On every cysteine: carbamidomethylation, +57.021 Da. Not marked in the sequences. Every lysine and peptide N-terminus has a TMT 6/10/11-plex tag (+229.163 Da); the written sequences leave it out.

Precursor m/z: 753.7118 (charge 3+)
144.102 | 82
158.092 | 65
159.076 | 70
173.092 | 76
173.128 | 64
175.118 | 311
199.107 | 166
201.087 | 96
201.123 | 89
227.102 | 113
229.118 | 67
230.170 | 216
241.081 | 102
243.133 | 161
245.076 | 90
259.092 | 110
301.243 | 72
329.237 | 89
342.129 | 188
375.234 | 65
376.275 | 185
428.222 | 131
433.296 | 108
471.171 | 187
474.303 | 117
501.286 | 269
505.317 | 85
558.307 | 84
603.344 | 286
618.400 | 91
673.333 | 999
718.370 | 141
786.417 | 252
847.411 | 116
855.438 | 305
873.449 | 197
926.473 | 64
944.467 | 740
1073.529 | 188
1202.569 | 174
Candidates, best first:
1. VGDGDLSAEEIPEN[+0.9840]EVSLR [99%]
Modifications: deamidation on N14
Precursor mass error: +0.8 ppm
Bond coverage: 15 of 18
From protein: Ribosomal RNA processing protein 1 homolog B (RRP1B, Q14684)
Neutral mass: 2258.114 Da
Ion assignments:
| m/z | ion |
|---|---|
| 158.092 | y1-NH3 |
| 159.076 | internal SA |
| 173.092 | internal AE-CO |
| 173.128 | internal LS-CO |
| 175.118 | y1 |
| 199.107 | internal PE-CO |
| 201.087 | internal AE |
| 201.123 | internal LS |
| 227.102 | internal PE |
| 229.118 | internal DL |
| 230.170 | cleaved tag |
| 241.081 | internal EE-H2O |
| 243.133 | internal EI |
| 245.076 | internal EN[+0.9840] |
| 259.092 | internal EE |
| 301.243 | a1 |
| 329.237 | b1 |
| 342.129 | internal PEN[+0.9840] |
| 375.234 | y3 |
| 471.171 | internal PEN[+0.9840]E |
| 474.303 | y4 |
| 501.286 | b3 |
| 558.307 | b4 |
| 603.344 | y5 |
| 673.333 | b5 |
| 718.370 | y6 |
| 786.417 | b6 |
| 847.411 | y7 |
| 855.438 | b7-H2O |
| 873.449 | b7 |
| 926.473 | b8-H2O |
| 944.467 | y8 |
| 1073.529 | b9 |
| 1202.569 | b10 |

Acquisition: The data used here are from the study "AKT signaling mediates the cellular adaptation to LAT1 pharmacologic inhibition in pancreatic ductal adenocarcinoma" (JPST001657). Sampled organism(s): Homo sapiens. Digestion was done with trypsin. Source instrument: Q Exactive.